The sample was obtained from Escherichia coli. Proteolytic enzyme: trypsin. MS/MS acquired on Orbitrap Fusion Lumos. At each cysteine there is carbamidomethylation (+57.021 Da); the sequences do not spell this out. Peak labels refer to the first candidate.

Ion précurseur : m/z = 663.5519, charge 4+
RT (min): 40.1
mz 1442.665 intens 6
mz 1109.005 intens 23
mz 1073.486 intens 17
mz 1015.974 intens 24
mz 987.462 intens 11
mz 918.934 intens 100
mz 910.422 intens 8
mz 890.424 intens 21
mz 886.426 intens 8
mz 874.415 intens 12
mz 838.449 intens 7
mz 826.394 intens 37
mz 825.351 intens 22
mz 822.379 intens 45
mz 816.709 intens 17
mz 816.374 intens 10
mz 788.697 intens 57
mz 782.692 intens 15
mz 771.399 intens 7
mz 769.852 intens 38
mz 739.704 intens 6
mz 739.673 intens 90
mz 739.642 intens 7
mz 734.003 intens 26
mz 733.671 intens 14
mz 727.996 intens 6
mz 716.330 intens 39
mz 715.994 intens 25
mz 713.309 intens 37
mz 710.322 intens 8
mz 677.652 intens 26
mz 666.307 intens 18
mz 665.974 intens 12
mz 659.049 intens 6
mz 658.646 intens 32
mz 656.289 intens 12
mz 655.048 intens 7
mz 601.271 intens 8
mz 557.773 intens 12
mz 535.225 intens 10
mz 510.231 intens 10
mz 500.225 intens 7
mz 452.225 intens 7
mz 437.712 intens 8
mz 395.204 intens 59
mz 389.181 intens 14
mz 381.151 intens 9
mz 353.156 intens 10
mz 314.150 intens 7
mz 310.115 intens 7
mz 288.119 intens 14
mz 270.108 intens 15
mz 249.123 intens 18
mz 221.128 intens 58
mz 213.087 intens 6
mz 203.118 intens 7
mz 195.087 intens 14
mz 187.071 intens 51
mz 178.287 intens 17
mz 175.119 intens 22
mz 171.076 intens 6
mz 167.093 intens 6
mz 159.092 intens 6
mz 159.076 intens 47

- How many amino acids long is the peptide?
  23 residues in total.

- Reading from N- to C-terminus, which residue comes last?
  Arginine, symbol R.

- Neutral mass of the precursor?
  The calculation (m/z − 1.00728) × 4 returns 2650.178 Da.

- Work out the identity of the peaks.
  175.119,y1 +R
395.204,y3 +GY
510.231,y4 +D
825.351,y6 +WE
656.289,y10(2+)
713.309,y11(2+) +N
769.852,y12(2+) +L
826.394,y13(2+) +L
890.424,y14(2+) +Q
918.934,y15(2+) +G
987.462,y16(2+) +H
658.646,y16(3+)
1015.974,y17(2+) +G
677.652,y17(3+)
1073.486,y18(2+) +D
715.994,y18(3+)
1109.005,y19(2+) +A
739.673,y19(3+)
788.697,y20(3+) +F
822.379,y21(3+) +T
187.071,b2 +GE
288.119,b3 +T
910.422,y15-17(2+)
270.108,b3-18
159.076,a2
659.049,p-18(4+)
167.093,GH-28 internal
195.087,GH internal
221.128,TF-28 internal
249.123,TF internal
310.115,DGH internal
381.151,ADGH internal
159.092,W immonium
716.330,y18(3+) 13C

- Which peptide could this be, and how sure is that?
  GETFADGHGQLLNTNRDWEDGYR 0.99

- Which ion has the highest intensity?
  The signal at m/z 918.934 corresponds to y15(2+), namely the last 15 residues (GQLLNTNRDWEDGYR), charge 2+.

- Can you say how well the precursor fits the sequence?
  The calculated m/z is 663.5522, so the error is -0.4 ppm.

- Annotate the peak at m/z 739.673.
  At m/z 739.673: y19(3+), corresponding to the last 19 residues (ADGHGQLLNTNRDWEDGYR), charge 3+.